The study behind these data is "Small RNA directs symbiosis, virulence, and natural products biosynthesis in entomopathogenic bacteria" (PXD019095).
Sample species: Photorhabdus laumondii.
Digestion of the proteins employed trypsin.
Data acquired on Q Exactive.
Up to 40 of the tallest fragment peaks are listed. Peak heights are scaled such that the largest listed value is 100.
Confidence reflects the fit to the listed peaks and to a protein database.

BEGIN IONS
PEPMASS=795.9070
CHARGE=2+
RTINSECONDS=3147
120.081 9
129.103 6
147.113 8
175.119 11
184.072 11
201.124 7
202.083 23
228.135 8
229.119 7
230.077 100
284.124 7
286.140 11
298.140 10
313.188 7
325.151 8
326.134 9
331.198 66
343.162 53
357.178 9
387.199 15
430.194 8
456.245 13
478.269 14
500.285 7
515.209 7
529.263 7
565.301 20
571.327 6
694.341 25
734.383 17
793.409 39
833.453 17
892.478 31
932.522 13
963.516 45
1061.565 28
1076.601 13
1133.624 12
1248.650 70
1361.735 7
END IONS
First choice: NDLDGLAVVESFPSK
Certainty: confident
Formula: C70H111N17O25 | Precursor mass error: +3.6 ppm | Matched intensity: 77% | Backbone bonds with an ion: 12 of 14 | Protein: Translation initiation factor IF-3 (infC, A0A6L9JIN9) | Location: 150-164 | Residues the ladder does not order: N1-D2, P13-S14
Assigned peaks:
b2: 230.08
y12: 1248.65
y3: 331.20
b3: 343.16
y9: 963.52
y7: 793.41
y8: 892.48
y6: 694.34
a2: 202.08
y5: 565.30
y4: 478.27
y10: 1076.60
y11: 1133.62
int LDG: 286.14
int DGLA: 357.18
F immonium: 120.08
b3-17: 326.13
b3-18: 325.15
y1: 147.11
int DL: 229.12
y13: 1361.74
y3-18: 313.19
b5: 515.21
int DL-28: 201.12
y1-18: 129.10